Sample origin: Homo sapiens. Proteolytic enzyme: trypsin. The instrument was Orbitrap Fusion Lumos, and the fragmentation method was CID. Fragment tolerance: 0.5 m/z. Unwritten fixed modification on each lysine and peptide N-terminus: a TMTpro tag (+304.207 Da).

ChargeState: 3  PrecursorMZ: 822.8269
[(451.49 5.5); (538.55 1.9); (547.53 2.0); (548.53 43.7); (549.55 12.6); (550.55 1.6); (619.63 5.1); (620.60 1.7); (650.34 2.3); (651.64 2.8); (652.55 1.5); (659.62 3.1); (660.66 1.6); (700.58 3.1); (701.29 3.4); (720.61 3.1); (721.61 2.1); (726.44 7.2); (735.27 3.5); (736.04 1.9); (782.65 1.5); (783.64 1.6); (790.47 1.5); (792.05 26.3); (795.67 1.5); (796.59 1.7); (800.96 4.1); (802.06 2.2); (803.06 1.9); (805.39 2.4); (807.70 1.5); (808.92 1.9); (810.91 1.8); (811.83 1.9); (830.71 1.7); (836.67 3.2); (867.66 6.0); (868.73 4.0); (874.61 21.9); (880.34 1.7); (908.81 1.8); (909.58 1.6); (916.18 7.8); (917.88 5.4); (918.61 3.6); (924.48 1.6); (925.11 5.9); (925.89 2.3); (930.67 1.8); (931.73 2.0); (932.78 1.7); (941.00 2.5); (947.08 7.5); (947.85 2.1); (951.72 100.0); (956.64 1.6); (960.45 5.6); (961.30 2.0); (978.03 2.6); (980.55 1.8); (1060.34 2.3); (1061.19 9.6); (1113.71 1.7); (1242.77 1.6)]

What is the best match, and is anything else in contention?
QLLPMLLQGTSIFTAPK (0.99)

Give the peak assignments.
- y1, 451.49
- y2, 548.53
- y2 13C, 549.55
- y3, 619.63
- y3 13C, 620.60
- b3, 659.62
- b3 13C, 660.66
- b10(2+), 700.58
- y4, 720.61
- y5, 867.66
- y5 13C, 868.73

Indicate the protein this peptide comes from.
Helicase MOV-10 (MOV10, Q9HCE1), residues 302 to 318.

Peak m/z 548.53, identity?
mz=548.53; ion=y2; description=the last 2 residues (PK), charge 1+